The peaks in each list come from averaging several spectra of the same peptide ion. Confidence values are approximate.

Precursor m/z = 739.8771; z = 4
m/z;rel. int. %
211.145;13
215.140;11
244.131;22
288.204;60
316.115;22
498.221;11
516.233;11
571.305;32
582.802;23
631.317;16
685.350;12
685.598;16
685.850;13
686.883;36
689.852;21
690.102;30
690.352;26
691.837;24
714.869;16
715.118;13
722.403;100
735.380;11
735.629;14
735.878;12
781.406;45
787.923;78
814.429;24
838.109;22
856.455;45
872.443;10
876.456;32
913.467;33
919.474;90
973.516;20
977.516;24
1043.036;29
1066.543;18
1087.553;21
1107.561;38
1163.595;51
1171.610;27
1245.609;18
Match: TVEDAVKEMLEHMASTLAQGERIEIR
Probability correct: 99%
Modifications: none; Chemical formula: C124H210N36O43S2; Monoisotopic mass: 2955.4794 Da; Bond coverage: 13 of 25; Organism: Escherichia coli
Fragment assignments:
- 215.140: int. TL
- 288.204: y2
- 316.115: int. EDA
- 498.221: b5-H2O
- 516.233: b5
- 571.305: y15+++
- 686.883: y12++
- 689.852: y24++++
- 690.102: y24++++ isotope
- 690.352: y24++++ 2nd isotope
- 691.837: b12++
- 722.403: y13++
- 735.380: prec-H2O++++
- 735.629: prec-NH3++++
- 735.878: prec-NH3++++ isotope
- 781.406: y20+++
- 787.923: y14++
- 814.429: y21+++
- 838.109: y22+++
- 856.455: y15++
- 872.443: b8
- 876.456: y23+++
- 919.474: y24+++
- 977.516: y17++
- 1107.561: y19++
- 1171.610: y20++
- 1245.609: b11

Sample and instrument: The specimen is from Escherichia coli. Fragmentation type: HCD.